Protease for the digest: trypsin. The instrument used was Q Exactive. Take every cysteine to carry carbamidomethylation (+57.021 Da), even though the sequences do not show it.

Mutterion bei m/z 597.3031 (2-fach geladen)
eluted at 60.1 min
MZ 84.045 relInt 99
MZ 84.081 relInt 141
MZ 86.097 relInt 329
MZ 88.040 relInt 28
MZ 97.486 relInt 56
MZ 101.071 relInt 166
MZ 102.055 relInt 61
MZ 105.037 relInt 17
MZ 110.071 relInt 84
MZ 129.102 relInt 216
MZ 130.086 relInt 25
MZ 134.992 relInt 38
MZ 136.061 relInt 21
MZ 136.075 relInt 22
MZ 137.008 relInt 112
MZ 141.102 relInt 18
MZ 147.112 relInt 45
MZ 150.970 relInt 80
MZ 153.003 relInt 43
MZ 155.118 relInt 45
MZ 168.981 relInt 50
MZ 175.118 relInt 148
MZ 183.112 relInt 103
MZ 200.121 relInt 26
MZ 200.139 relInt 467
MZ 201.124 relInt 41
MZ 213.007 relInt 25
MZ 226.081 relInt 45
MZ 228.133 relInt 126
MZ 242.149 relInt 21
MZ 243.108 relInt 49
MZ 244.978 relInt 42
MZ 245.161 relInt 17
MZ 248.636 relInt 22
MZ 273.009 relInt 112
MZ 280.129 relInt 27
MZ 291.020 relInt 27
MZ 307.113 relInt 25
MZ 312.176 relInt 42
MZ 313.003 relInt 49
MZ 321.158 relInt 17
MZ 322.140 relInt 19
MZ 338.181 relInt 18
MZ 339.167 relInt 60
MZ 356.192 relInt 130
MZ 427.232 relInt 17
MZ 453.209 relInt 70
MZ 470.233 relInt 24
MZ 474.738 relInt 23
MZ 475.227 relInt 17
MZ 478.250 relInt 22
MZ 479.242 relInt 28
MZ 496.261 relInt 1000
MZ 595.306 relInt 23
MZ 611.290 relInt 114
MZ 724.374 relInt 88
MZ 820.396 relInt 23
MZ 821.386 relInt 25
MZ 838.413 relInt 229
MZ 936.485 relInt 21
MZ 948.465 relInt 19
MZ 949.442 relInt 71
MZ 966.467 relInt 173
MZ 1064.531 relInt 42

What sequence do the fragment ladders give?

Neutral mass 1192.592 Da (precursor m/z 597.3031, 2+).

The y ladder begins at 19.018 (water plus a proton) and is read from the C-terminus:
y1 175.118: +156.100 = R
y2 312.176: +137.058 = H
y4 496.261: +184.085 = a gap, perhaps P + S
y5 611.290: +115.029 = D
y6 724.374: +113.084 = L/I
y7 838.413: +114.039 = N
y8 966.467: +128.054 = Q
Delta mass, final y ion to intact peptide (MH+): 227.13 = a gap, perhaps A + R, or L/I + N, or Q + V

b series | from N-terminus | start H+ (1.007):
b2 228.133: +227.126 = a gap, perhaps A + R, or L/I + N, or Q + V
b3 356.192: +128.059 = Q
b4 470.233: +114.041 = N

These steps get as far as (227.126 Da)QNLD(184.085 Da)HR, leaving the gaps open. L stands for leucine or isoleucine, which have the same mass.

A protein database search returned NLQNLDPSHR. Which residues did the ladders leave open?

227.126: NL, 227.127 by calculation
184.085: PS, 184.085 by calculation
Total: 1192.595 Da calculated, 1192.592 Da from the precursor.

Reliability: 99%
Explained peaks: 175.118 [y1], 312.176 [y2], 496.261 [y4], 611.290 [y5], 724.374 [y6], 838.413 [y7], 966.467 [y8], 228.133 [b2], 356.192 [b3], 470.233 [b4], 478.250 [y4-H2O], 479.242 [y4-NH3], 820.396 [y7-H2O], 821.386 [y7-NH3], 948.465 [y8-H2O], 949.442 [y8-NH3], 474.738 [y8-H2O²⁺], 475.227 [y8-NH3²⁺], 338.181 [b3-H2O], 339.167 [b3-NH3], 453.209 [b4-NH3], 200.139 [a2], 242.149 [LQ internal], 243.108 [QN internal], 84.045 [immonium Q-NH3], 86.097 [immonium L/I], 88.040 [immonium D], 101.071 [immonium Q], 110.071 [immonium H]